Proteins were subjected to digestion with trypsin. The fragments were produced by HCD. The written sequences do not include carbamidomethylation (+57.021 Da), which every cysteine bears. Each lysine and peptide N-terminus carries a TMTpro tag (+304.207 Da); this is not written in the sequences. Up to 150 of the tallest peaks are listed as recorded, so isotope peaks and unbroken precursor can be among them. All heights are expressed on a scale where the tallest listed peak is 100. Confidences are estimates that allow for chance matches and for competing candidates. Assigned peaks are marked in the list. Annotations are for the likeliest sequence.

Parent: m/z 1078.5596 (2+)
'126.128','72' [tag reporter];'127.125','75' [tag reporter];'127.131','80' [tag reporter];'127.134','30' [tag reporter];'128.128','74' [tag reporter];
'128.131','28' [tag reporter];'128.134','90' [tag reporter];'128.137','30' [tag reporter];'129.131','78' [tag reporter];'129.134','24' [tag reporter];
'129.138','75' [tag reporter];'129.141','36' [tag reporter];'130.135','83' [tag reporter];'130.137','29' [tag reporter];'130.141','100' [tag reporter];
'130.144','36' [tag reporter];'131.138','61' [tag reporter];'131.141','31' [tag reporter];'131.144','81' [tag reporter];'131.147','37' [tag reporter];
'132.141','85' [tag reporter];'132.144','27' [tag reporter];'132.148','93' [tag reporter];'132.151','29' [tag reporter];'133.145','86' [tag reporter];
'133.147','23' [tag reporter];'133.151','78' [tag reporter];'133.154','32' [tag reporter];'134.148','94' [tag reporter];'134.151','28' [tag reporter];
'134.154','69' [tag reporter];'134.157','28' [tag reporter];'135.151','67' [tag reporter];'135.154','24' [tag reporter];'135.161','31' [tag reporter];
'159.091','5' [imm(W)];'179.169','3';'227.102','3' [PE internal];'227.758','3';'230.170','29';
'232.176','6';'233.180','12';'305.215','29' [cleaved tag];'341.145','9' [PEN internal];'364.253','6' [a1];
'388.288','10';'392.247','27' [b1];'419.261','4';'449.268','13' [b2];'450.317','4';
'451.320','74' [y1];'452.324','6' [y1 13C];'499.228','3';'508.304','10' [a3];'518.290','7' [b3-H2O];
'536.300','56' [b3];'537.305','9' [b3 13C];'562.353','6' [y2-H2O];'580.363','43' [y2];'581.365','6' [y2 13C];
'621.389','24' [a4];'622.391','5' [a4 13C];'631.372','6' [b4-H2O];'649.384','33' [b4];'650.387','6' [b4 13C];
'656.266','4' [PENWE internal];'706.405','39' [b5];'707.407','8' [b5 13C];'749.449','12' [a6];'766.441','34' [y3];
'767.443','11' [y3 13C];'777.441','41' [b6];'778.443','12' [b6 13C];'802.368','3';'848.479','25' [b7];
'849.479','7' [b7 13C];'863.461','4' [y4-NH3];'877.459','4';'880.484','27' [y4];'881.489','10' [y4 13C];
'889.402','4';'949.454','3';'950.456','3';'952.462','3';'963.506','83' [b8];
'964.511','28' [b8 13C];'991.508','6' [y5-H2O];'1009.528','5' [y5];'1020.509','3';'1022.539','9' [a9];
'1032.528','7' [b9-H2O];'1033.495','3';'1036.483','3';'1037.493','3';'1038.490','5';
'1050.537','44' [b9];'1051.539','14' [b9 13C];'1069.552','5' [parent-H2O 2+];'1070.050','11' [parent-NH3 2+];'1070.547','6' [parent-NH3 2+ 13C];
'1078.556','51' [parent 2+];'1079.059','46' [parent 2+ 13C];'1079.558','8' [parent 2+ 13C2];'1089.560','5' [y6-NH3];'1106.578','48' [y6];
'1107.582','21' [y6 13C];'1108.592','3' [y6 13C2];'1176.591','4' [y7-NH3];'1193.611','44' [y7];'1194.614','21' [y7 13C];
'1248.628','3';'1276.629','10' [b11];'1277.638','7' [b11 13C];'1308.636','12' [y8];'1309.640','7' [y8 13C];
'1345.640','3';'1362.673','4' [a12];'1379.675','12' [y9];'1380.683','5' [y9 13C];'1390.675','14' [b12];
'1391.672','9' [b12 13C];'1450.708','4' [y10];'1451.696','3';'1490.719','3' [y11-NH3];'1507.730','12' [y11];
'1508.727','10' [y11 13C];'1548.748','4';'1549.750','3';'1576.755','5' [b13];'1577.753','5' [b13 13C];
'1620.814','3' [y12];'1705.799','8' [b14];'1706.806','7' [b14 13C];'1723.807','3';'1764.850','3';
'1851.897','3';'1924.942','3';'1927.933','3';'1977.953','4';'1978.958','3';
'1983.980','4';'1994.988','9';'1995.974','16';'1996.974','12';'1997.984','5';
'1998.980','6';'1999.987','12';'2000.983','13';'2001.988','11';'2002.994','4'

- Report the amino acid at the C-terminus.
  Lysine (K).

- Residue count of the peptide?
  Residues: 15.

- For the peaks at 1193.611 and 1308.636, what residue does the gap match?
  The match is aspartate (D): gap 115.025, residue mass 115.027.

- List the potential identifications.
  SGSIGAADSPENWEK - 99%

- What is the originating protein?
  Abasic site processing protein HMCES (HMCES, Q96FZ2), residues 152 to 166.